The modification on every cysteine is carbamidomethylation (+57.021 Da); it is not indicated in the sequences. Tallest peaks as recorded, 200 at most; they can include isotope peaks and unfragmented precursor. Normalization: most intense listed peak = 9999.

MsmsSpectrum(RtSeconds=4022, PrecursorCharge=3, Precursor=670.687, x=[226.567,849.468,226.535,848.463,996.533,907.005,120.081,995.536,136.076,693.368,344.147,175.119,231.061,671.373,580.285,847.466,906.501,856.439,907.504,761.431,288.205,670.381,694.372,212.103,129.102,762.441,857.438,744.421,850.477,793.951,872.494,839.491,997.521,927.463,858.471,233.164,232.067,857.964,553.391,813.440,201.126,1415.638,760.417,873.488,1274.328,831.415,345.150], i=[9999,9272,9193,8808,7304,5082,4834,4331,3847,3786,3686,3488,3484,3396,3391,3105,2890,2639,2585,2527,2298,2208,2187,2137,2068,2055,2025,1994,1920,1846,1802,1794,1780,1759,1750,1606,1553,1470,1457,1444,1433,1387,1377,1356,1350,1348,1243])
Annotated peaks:
136.08	Y immonium
175.12	y1
580.29	y4
693.37	y5
694.37	y5 M+1
856.44	y6
857.44	y6 M+1
872.49	b8
927.46	y7
Likeliest peptide: KVAMSLLEPNAYINYQR
Certainty: 0.90
Monoisotopic mass: 2009.0404 Da; Share of listed intensity explained: 17%; Bonds covered: 6 of 16; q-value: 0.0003; Order not shown by the fragments: K1-E8, P9-N10, N14-Q16

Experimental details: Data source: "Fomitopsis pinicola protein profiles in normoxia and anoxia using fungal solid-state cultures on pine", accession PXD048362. The specimen is from Fomitopsis pinicola. Proteins were cut into peptides with trypsin. These spectra were measured on Orbitrap Exploris 480.